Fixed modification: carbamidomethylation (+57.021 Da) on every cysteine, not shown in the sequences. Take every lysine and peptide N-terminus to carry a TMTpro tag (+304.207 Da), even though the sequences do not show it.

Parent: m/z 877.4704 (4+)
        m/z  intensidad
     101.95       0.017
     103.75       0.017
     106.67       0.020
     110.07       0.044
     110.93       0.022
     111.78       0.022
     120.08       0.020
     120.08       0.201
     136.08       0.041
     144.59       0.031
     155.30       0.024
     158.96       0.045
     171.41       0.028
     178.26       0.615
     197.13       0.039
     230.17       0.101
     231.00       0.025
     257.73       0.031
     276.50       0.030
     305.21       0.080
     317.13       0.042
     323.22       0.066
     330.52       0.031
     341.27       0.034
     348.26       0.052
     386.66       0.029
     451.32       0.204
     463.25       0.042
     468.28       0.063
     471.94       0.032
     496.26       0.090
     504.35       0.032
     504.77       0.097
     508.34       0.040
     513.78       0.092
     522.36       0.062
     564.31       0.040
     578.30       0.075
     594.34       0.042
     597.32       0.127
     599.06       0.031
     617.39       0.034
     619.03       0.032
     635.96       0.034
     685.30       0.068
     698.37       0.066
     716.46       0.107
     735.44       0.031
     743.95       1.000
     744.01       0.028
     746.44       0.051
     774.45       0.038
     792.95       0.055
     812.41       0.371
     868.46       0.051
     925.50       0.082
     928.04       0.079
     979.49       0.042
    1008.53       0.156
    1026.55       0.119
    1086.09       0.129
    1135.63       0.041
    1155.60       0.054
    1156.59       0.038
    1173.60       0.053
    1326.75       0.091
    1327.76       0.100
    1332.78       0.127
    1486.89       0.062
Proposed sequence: YETNLTFVGCVGM[Oxidation]LDPPRIEVASSVK [fairly high, 90%]
PTMs: oxidation on M13; Chemical formula: C143[13C]14H254N34[15N]4O47S2; Explained intensity: 48%; Bond coverage: 9 of 25; From protein: Sarcoplasmic/endoplasmic reticulum calcium ATPase 2 (Atp2a2, O55143); Protein positions: 586-611; Protein's organism: Mus musculus; Order taken from the database: V8-D15, P16-V25
Matched peaks: 120.08 is immonium F, 136.08 is immonium Y, 305.21 is cleaved tag, 317.13 is internal VGC, 451.32 is y1, 468.28 is b1, 597.32 is b2, 698.37 is b3, 735.44 is y11-NH3++, 743.95 is y11++, 792.95 is y12-NH3++, 812.41 is b4, 925.50 is b5, 1008.53 is b6-H2O, 1026.55 is b6, 1155.60 is b7-H2O, 1156.59 is b7-NH3, 1173.60 is b7, 1486.89 is y11

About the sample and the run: The origin of the sample is Mus musculus. Conditions of this sample: material: heart. Peptides were produced with trypsin as the protease. MS2 spectra: HCD, acquired on Orbitrap Fusion Lumos.